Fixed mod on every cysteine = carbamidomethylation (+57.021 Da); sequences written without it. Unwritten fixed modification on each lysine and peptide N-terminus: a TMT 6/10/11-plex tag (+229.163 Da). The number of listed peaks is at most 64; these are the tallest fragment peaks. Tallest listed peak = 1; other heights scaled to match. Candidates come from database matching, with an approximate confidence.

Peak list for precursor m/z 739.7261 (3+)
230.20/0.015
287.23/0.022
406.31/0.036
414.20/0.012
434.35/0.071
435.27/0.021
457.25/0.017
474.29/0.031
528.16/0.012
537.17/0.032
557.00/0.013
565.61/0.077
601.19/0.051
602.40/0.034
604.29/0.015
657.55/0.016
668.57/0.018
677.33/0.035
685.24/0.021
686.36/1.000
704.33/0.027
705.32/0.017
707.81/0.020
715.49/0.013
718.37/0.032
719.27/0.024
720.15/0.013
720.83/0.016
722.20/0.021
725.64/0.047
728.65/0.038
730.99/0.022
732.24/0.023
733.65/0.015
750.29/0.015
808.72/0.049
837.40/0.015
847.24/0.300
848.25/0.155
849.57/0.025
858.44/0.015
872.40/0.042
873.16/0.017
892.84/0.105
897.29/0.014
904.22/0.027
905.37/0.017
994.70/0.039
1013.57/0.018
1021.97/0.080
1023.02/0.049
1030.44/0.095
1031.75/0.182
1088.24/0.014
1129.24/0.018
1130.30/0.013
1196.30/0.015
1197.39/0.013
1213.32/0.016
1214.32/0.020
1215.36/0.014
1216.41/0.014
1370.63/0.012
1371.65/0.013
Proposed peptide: GFP[+15.9949]GQDGLAGP[+15.9949]KGAP[+15.9949]GER
How sure: leaning
Lower-ranked matches: none close
Annotation:
474.29	y4
565.61	y9^2
601.19	y10^2
686.36	y12^2
892.84	y16^2
434.35	b2
847.24	b6
808.72	b12^2
872.40	b14^2
1021.97	b17^2
406.31	a2
435.27	b2 M+1
848.25	b6 M+1

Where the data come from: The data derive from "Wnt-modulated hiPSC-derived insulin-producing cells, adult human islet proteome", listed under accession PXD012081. Sample from Homo sapiens. Sample details: run type: fraction series; material: hiPSC-derived pancreatic endocrine cells and adult pancreatic islets (mixed in TMT pool); extract: basic pH reversed-phase peptide fraction. Enzymatic digestion was performed using trypsin. The measurements used Orbitrap Fusion as the mass spectrometer and CID for fragmentation. The fragment scans are low resolution (about ±0.5 m/z).